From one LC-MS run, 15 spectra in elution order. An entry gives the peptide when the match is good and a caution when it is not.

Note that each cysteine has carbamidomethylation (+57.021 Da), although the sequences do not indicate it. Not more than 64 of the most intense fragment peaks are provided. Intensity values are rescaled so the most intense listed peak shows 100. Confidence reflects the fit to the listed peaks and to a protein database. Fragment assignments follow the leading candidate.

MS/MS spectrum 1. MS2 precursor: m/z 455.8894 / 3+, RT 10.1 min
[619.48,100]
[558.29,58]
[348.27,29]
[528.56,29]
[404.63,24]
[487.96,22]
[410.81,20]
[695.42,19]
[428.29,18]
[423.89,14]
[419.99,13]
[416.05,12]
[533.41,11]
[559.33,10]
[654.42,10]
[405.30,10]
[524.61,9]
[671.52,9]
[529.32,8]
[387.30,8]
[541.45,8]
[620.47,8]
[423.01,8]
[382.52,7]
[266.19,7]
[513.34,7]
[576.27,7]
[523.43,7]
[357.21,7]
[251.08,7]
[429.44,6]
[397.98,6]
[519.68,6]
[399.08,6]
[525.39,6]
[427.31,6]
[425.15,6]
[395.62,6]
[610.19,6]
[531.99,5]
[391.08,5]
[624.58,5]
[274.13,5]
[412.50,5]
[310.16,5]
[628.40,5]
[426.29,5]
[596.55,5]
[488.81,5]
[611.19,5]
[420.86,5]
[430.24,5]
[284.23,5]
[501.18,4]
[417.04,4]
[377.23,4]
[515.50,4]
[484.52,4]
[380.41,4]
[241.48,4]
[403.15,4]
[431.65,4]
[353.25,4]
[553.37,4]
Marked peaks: no assignments
ID: unidentified

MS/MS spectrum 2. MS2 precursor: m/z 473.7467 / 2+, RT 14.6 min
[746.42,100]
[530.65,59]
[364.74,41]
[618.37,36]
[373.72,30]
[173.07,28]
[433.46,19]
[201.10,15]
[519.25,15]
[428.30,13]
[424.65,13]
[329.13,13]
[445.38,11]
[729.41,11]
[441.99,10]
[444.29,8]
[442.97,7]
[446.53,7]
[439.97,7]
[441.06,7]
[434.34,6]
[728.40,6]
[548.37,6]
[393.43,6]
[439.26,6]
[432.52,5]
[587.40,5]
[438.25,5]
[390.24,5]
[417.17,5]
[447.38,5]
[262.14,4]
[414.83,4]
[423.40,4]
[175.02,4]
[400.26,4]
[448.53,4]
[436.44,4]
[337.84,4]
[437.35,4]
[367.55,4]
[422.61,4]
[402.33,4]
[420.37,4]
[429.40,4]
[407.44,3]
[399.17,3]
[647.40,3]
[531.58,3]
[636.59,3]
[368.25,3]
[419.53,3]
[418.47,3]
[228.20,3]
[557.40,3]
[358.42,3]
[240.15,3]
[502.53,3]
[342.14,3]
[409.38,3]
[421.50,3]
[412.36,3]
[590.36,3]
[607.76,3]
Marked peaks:
- y2 +S[Formyl]K, 262.14
- y3 +Q, 390.24
- y4 +E, 519.25
- y5 +V, 618.37
- y6 +Q, 746.42
- y6^2, 373.72
- b2 +TV, 201.10
- b3 +Q, 329.13
- b4 +V, 428.30
- b5 +E, 557.40
- y6-H2O, 728.40
- y6-NH3, 729.41
- y6-H2O^2, 364.74
- a2, 173.07
- b4 13C, 429.40
ID: TVQVEQS[Formyl]K
How sure: probable, 90%

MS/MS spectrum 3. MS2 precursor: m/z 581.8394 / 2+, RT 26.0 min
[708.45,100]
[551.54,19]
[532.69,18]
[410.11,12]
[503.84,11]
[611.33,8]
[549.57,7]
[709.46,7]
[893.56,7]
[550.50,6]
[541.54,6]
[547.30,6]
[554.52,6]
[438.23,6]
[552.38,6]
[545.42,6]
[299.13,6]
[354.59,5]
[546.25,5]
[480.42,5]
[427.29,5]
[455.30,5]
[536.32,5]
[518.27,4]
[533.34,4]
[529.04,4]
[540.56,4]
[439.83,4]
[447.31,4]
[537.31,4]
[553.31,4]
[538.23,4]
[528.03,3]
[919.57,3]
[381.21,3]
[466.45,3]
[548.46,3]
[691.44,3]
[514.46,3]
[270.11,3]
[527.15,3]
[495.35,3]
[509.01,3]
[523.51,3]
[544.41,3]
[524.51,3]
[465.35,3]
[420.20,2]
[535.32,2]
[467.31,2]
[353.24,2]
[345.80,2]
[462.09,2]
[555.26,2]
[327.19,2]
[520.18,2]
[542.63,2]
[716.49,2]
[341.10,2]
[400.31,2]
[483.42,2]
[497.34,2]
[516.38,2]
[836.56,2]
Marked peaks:
- y3 +RPK, 400.31
- y4 +N, 514.46
- y5 +P, 611.33
- y6 +P, 708.45
- y7 +Q, 836.56
- y8 +G, 893.56
- y9^2 +L, 503.84
- b3 +GVL, 270.11
- b4 +G, 327.19
- b5 +Q, 455.30
- b9, 919.57
- y4-NH3, 497.34
- y6-NH3, 691.44
- b5-NH3, 438.23
- b6-NH3, 535.32
- y6 13C, 709.46
ID: GVLGQPPNRPK
How sure: confident, 99%

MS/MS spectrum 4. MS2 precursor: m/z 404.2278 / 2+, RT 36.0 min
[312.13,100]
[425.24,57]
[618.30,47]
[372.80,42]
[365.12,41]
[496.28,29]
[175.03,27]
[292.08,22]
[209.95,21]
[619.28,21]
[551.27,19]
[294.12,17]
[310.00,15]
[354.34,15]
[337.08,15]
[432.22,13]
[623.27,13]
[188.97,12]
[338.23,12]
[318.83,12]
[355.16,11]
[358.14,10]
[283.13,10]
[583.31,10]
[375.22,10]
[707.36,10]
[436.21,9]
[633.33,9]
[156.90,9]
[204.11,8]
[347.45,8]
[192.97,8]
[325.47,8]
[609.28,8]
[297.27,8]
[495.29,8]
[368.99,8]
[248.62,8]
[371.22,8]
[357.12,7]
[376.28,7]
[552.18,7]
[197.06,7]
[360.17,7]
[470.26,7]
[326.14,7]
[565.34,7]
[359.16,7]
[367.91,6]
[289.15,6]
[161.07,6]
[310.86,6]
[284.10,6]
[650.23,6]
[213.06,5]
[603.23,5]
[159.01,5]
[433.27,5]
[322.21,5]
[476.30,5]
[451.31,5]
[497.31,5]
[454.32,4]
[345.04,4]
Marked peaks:
- y1 +R, 175.03
- y5^2, 297.27
- b4, 425.24
- b6 +AH, 633.33
- y3-H2O, 365.12
- b2-H2O, 197.06
- b3-H2O or y2-H2O, 294.12
- y2 or b3, 312.13
- y4 or b5, 496.28
ID: [Formyl]-VSPLAHR
How sure: possible, 60%
Not ruled out: VS[Formyl]PLAHR - unlikely, 25%
Localization is not certain.

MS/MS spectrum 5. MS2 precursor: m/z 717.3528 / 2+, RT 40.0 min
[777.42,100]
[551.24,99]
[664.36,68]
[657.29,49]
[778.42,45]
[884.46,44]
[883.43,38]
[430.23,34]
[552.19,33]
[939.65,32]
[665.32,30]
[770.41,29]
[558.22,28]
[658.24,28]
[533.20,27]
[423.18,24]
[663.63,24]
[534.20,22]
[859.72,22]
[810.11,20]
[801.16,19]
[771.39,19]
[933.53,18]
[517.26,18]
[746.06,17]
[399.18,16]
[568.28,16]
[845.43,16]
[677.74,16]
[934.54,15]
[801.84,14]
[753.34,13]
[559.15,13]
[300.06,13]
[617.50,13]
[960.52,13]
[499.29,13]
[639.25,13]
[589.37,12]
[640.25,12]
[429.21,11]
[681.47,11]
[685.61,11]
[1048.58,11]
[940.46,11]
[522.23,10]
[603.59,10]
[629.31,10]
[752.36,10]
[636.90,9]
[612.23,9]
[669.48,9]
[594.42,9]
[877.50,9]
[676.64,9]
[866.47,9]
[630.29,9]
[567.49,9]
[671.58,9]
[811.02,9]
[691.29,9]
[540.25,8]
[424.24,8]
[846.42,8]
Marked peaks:
- y3 +M[Oxidation]EK, 423.18
- y4 +Q, 551.24
- y5 +I, 664.36
- y6 +L, 777.42
- y8 +GV, 933.53
- b3 +[Formyl]-EAA, 300.06
- b6 +SNG, 558.22
- b7 +V, 657.29
- b8 +L, 770.41
- b9 +I, 883.43
- y4-H2O, 533.20
- b6-H2O, 540.25
- b7-H2O, 639.25
- b8-H2O, 752.36
- b8-NH3, 753.34
- b9-NH3, 866.47
- y3 13C, 424.24
- y4 13C, 552.19
- b6 13C, 559.15
- b7 13C, 658.24
- y5 13C, 665.32
- b8 13C, 771.39
- y6 13C, 778.42
ID: [Formyl]-EAASNGVLIQM[Oxidation]EK
How sure: likely, 75%
Not ruled out: EAAS[Formyl]NGVLIQM[Oxidation]EK - unlikely, 10%; anything else - unlikely, 15%
Localization is not certain.

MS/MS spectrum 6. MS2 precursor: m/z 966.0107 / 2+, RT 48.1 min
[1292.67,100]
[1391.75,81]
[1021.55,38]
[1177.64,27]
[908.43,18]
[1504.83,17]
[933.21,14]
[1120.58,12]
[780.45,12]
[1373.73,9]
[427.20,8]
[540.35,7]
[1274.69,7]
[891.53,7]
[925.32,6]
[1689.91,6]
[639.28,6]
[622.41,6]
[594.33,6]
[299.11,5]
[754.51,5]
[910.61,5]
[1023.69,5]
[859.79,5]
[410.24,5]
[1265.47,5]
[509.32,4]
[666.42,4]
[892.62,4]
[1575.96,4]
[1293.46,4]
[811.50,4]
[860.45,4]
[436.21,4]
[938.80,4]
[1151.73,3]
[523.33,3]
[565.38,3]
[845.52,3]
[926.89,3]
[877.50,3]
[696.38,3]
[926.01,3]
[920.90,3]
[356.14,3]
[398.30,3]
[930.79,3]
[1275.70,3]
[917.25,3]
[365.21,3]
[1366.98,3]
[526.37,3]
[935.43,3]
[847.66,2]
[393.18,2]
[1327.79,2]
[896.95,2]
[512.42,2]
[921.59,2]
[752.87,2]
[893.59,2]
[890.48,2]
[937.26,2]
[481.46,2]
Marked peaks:
- y4, 436.21
- y5 +E, 565.38
- y6 +T, 666.42
- y7 +N, 780.45
- y8 +Q, 908.43
- y9 +L, 1021.55
- y10 +V, 1120.58
- y11 +G, 1177.64
- y12 +N[Deamidated], 1292.67
- y13 +V, 1391.75
- y13^2, 696.38
- y14 +I, 1504.83
- y15 +A, 1575.96
- y16 +N, 1689.91
- y16^2, 845.52
- b3 +LQN, 356.14
- b4 +A, 427.20
- b5 +I, 540.35
- b6 +V, 639.28
- b7 +N[Deamidated], 754.51
- b8 +G, 811.50
- b9 +V, 910.61
- b10 +L, 1023.69
- b11 +Q, 1151.73
- y8-H2O, 890.48
- y8-NH3, 891.53
- y12-H2O, 1274.69
- y13-H2O, 1373.73
- b4-NH3, 410.24
- b5-NH3, 523.33
- b6-NH3, 622.41
- a5, 512.42
ID: LQNAIVN[Deamidated]GVLQNTETTSK
How sure: confident, 99%

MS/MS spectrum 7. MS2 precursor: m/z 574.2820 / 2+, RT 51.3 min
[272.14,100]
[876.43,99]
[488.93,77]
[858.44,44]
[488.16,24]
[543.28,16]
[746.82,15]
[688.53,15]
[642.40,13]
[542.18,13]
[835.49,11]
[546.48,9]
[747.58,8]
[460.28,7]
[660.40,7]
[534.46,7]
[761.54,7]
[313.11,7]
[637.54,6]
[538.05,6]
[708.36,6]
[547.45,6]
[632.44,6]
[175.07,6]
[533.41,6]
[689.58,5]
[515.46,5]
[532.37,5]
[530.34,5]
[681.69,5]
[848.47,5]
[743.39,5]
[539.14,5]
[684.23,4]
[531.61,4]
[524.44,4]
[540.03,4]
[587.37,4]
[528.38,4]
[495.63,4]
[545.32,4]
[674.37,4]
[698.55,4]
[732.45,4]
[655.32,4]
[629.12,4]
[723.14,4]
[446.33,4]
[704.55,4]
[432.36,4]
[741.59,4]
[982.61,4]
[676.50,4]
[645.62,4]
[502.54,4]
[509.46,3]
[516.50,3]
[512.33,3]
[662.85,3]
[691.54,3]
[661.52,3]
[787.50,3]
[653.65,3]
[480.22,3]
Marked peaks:
- y1 +R, 175.07
- y2 +P, 272.14
- y4 +TD, 488.16
- y5 +V, 587.37
- y6 +T, 688.53
- y7 +F, 835.49
- y8 +F, 982.61
- b2 +[Formyl]-HF, 313.11
- b3 +F, 460.28
- b5 +TV, 660.40
- b6 +T, 761.54
- b7 +D, 876.43
- b4-H2O, 543.28
- b5-H2O, 642.40
- b6-H2O, 743.39
- b7-H2O, 858.44
- a3, 432.36
- b5 13C, 661.52
- y6 13C, 689.58
ID: [Formyl]-HFFTVTDPR
How sure: probable, 90%

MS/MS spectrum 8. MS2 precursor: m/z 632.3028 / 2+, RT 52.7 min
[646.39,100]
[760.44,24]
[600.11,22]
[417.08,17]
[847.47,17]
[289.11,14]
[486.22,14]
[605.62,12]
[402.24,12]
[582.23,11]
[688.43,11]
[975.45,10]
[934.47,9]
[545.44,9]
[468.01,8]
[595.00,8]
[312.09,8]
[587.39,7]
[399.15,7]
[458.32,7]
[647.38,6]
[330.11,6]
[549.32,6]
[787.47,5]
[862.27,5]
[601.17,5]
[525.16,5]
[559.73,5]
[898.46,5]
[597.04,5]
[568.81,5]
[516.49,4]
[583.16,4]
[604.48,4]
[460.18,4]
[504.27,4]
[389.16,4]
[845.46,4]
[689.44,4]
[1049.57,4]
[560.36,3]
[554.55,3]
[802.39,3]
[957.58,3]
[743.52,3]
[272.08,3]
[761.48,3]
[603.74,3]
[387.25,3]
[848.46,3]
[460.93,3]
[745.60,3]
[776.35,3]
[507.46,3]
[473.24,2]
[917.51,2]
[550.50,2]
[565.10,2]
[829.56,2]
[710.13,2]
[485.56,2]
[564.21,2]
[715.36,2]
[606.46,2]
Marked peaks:
- y2 +NR, 289.11
- y3 +L, 402.24
- y4 +F, 549.32
- y5 +P, 646.39
- y6 +N, 760.44
- y7 +S, 847.47
- y8 +S, 934.47
- y8^2, 468.01
- y9 +D, 1049.57
- y10^2 +S, 568.81
- b3 +[Formyl]-VSD, 330.11
- b4 +S, 417.08
- b5 +S, 504.27
- b7 +NP, 715.36
- b8 +F, 862.27
- b9 +L, 975.45
- y8-NH3, 917.51
- b3-H2O, 312.09
- b4-H2O, 399.15
- b5-H2O, 486.22
- b6-H2O, 600.11
- a4, 389.16
- y4 13C, 550.50
- y5 13C, 647.38
- y6 13C, 761.48
- y7 13C, 848.46
ID: [Formyl]-VSDSSNPFLNR
How sure: likely, 80%
Not ruled out: VS[Formyl]DSSNPFLNR - unlikely, 5%
Localization is not certain.

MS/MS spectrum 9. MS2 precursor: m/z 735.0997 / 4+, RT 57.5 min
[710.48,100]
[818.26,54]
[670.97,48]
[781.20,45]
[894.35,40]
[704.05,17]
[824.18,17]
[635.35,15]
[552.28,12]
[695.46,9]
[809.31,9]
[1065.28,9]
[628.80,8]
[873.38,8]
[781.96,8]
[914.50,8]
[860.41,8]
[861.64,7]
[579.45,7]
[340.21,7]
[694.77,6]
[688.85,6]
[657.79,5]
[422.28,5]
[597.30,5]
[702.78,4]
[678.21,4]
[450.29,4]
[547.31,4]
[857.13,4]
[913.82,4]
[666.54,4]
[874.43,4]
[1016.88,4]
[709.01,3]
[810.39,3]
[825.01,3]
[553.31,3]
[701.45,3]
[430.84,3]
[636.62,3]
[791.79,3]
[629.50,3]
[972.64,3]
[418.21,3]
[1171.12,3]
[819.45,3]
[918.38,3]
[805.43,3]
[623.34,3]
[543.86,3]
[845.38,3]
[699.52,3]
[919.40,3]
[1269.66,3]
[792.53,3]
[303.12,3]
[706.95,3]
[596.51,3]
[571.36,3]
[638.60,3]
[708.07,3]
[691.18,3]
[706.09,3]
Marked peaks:
- y3 +GAR, 303.12
- y4 +D, 418.21
- y5 +E, 547.31
- y7 +YY, 873.38
- y8 +V, 972.64
- y11 +PEA, 1269.66
- y11^2, 635.35
- y13^2 +WK, 792.53
- y18^2, 1065.28
- y20^2 +PD, 1171.12
- y20^3, 781.20
- y21^3 +E, 824.18
- y23^3 +PI, 894.35
- b6, 597.30
- b8 +PD, 809.31
- y21-H2O^3, 818.26
- b5-H2O, 450.29
- y6 or y18^3, 710.48
- b8 13C, 810.39
- y7 13C, 874.43
ID: EGAPIEPDPPVS[Formyl]HWKPEAVYYEDGAR
How sure: likely, 80%
Not ruled out: EGAPIEPDPPVSHWK[Formyl]PEAVYYEDGAR - unlikely, 5%; anything else - unlikely, 15%
Localization is not certain.

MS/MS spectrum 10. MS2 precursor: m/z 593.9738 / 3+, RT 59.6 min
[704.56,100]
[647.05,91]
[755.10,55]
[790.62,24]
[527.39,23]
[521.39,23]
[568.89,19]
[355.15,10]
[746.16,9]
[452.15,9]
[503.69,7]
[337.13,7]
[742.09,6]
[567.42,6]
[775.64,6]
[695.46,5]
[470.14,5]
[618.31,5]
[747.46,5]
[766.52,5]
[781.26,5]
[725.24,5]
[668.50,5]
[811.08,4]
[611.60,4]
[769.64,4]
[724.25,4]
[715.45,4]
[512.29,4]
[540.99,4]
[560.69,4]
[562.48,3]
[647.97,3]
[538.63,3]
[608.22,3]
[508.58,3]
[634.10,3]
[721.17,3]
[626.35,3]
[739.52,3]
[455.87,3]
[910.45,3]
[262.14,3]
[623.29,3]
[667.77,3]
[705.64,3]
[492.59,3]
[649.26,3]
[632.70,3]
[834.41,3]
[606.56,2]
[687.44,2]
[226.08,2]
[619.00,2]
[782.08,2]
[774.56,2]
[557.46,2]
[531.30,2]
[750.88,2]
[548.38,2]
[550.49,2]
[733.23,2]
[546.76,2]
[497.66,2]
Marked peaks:
- y2 +DK, 262.14
- y6, 747.46
- y7 +Y, 910.45
- y9^2 +LL, 568.89
- y11^2 +GV, 647.05
- y12^2 +N[Deamidated], 704.56
- y13^2 +T, 755.10
- y14^2 +A, 790.62
- y13-H2O^2, 746.16
- y14-H2O^3, 521.39
- b4-H2O, 355.15
- y14^3 or b6-H2O, 527.39
ID: EAATN[Deamidated]GVLLYLDKEDK
How sure: confident, 98%

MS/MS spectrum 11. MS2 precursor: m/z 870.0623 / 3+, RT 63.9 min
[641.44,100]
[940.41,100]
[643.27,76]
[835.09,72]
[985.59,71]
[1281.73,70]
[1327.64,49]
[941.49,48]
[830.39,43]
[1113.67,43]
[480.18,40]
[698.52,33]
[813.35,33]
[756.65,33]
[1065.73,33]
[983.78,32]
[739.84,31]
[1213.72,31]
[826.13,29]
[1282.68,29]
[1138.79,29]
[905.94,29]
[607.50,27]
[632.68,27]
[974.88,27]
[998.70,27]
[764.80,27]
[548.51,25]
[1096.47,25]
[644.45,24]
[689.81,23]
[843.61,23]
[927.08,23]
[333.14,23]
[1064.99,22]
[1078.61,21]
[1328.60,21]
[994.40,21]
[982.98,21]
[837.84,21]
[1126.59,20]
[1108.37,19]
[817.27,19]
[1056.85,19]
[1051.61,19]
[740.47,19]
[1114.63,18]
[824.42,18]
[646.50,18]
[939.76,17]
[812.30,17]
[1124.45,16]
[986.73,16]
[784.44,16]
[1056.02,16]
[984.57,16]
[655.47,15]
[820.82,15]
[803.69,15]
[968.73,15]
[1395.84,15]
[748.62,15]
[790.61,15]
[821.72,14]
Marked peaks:
- y3 +GEK, 333.14
- y4 +F, 480.18
- y5 +Y, 643.27
- y6 +L, 756.65
- y8 +QT, 985.59
- y9 +Q, 1113.67
- y11 +PA, 1281.73
- y11^2, 641.44
- y12 +N, 1395.84
- y12^2, 698.52
- y14^2 +WS, 835.09
- y18^2, 1056.85
- b8, 940.41
- b9 +W, 1126.59
- b10^2 +S, 607.50
- b11 +N, 1327.64
- b13^2 +PA, 748.62
- b16^2 +QQT, 927.08
- b17^2 +L, 983.78
- b18^2 +Y, 1064.99
- b19^2 +F, 1138.79
- b11-H2O^2, 655.47
- b7 or b14^2, 812.30
- y5 13C, 644.45
- b8 13C, 941.49
- y8 13C, 986.73
- y9 13C, 1114.63
- y11 13C, 1282.68
- b11 13C, 1328.60
ID: DHEDS[Formyl]SLQWSNPAQQTLYFGEK
How sure: possible, 40%
Not ruled out: DHEDSS[Formyl]LQWSNPAQQTLYFGEK - unlikely, 30%; [Formyl]-DHEDSSLQWSNPAQQTLYFGEK - unlikely, 15%; anything else - unlikely, 15%
Localization is not certain.

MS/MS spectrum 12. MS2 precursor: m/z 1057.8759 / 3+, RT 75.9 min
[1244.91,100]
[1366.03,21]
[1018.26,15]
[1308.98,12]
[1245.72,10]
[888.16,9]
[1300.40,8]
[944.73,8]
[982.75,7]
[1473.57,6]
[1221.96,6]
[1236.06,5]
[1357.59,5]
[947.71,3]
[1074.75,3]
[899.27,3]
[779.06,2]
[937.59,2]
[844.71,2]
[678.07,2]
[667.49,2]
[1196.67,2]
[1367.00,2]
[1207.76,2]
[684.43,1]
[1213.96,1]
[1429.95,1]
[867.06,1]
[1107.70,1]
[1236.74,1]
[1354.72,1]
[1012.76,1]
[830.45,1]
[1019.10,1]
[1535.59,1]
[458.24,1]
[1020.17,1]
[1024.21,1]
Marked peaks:
- y8, 937.59
- y11^2 +NFR, 678.07
- y13^2 +SD, 779.06
- y14^2 +M, 844.71
- y15^2 +S, 888.16
- y16^2 +L, 944.73
- y17^2 +F, 1018.26
- y18^2 +I, 1074.75
- y21^2 +PS[Formyl]Q, 1244.91
- y22^2 +Q, 1308.98
- y23^2 +N, 1366.03
- y25^2 +SQ, 1473.57
- y25^3, 982.75
- b6-NH3, 667.49
ID: LLSQNQPS[Formyl]QIFLSMSDNFRPVQPLNNR
How sure: probable, 85%
Not ruled out: anything else - unlikely, 15%

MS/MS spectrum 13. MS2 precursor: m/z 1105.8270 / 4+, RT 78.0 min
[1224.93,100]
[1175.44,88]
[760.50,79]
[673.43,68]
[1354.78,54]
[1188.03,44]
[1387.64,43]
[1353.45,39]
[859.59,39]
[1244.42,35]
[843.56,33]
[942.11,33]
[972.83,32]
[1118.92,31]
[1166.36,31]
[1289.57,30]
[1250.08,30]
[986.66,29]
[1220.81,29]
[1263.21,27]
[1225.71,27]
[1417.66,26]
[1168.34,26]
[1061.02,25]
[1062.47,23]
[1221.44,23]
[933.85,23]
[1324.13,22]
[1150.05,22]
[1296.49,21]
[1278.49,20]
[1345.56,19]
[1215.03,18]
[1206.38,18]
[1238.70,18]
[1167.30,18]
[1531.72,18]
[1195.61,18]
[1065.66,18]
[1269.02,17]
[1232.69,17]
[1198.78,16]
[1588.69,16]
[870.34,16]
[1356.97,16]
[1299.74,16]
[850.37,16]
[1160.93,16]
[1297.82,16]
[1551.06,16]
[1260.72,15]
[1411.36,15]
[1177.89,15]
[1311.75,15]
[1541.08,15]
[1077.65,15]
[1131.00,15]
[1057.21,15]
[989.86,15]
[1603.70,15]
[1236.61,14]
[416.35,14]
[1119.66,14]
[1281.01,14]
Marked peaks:
- y4, 416.35
- y7 +GSI, 673.43
- y8 +S, 760.50
- y9 +V, 859.59
- y10 +L, 972.83
- y18^2, 986.66
- b18^2, 1062.47
- b19^2 +L, 1118.92
- b20^2 +I, 1175.44
- b21^2 +V, 1224.93
- b23^2 +EQ, 1353.45
- b24^2 +Q, 1417.66
- b27^2 +DEQ, 1603.70
- b22^2 or y34^3, 1289.57
ID: ELQLAN[Deamidated]SHFIEEQQAQQQLIVEQQDEQLELVSGSIGVLK
How sure: unlikely, 25%
Not ruled out: ELQLANSHFIEEQQAQQQLIVEQQDEQLELVSGSIGVLK with an M+1 precursor - unlikely, 20%; ELQLANSHFIEEQ[Deamidated]QAQQQLIVEQQDEQLELVSGSIGVLK - unlikely, 10%; ELQ[Deamidated]LANSHFIEEQQAQQQLIVEQQDEQLELVSGSIGVLK - unlikely, 5%; anything else - possible, 40%
Deamidation and a 13C precursor both add about 1 Da.

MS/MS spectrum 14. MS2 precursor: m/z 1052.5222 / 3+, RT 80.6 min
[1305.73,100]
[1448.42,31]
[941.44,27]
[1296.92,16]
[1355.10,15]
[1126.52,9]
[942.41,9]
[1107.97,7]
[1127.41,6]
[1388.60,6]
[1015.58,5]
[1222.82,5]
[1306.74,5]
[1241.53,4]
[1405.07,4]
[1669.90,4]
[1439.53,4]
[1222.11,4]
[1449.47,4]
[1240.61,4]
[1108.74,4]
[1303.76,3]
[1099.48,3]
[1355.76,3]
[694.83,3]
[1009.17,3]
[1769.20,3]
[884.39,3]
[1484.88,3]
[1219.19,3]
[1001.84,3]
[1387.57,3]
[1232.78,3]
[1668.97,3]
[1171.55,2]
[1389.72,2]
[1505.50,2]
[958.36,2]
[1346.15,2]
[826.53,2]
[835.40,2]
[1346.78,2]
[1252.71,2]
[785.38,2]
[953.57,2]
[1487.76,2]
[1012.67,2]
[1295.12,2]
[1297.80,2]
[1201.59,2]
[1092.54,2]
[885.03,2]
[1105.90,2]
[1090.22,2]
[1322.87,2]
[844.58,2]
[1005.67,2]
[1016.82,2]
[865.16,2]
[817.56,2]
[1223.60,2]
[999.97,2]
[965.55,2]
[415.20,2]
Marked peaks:
- y7, 941.44
- y9 +GQ, 1126.52
- y10 +N[Deamidated], 1241.53
- y11 +F, 1388.60
- y11^2, 694.83
- y12 +V, 1487.76
- y23^2, 1305.73
- y24^2 +V, 1355.10
- y26^2 +SV, 1448.42
- b16, 1668.97
- b18^2 +VF, 958.36
- b19^2 +N[Deamidated], 1015.58
- b24^2, 1303.76
- y23-H2O^2, 1296.92
- y7 13C, 942.41
- y9 13C, 1127.41
- y11 13C, 1389.72
ID: FISVVPSNFIGHLSGLVFN[Deamidated]GQPYMDQCK
How sure: likely, 70%
Not ruled out: FISVVPSN[Deamidated]FIGHLSGLVFNGQPYMDQCK - unlikely, 10%; anything else - unlikely, 20%
Localization is not certain.

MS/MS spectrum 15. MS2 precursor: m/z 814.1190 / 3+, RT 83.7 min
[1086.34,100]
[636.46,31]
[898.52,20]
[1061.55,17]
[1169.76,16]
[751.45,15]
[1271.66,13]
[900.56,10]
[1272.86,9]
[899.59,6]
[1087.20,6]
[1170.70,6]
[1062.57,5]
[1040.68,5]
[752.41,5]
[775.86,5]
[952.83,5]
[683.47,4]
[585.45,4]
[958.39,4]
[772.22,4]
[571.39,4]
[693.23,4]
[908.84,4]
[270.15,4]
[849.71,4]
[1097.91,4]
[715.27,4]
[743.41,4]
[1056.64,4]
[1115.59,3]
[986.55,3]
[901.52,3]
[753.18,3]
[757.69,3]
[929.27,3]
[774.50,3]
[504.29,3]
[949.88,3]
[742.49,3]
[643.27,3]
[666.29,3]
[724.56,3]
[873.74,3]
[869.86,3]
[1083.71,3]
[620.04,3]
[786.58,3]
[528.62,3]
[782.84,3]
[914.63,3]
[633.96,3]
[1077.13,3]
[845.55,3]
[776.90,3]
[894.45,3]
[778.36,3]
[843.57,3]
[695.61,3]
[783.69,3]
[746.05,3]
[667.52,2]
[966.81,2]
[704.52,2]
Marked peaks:
- y6, 751.45
- y7 +F, 898.52
- y8 +Y, 1061.55
- y10 +PL, 1271.66
- y10^2, 636.46
- y18^2, 1086.34
- b2 +[Formyl]-LK, 270.15
- b9, 1056.64
- b10 +L, 1169.76
- b10^2, 585.45
- b11^2 +P, 633.96
- b14^2 +LYF, 845.55
- b17^2 +GWF, 1040.68
- y6 13C, 752.41
- y7 13C, 899.59
- y8 13C, 1062.57
- b10 13C, 1170.70
- y10 13C, 1272.86
ID: [Formyl]-LKPGLEKDFLPLYFGWFLTK
How sure: possible, 50%
Not ruled out: LK[Formyl]PGLEKDFLPLYFGWFLTK - unlikely, 35%; anything else - unlikely, 15%
Localization is not certain.

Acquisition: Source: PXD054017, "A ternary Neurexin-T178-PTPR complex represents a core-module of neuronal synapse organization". The study's record names Mus musculus and Rattus norvegicus. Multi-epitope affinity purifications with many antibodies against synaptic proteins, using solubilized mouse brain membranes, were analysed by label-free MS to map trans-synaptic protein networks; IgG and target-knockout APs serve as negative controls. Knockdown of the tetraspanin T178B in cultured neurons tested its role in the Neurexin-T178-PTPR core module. Sample conditions: material: brain membrane fraction; treatment: affinity purification with anti-NRX1-3; method: Orbitrap Elite, CID top10. Enzyme: trypsin. MS2 fragmentation method: CID. The fragment scans are low resolution (about ±0.5 m/z).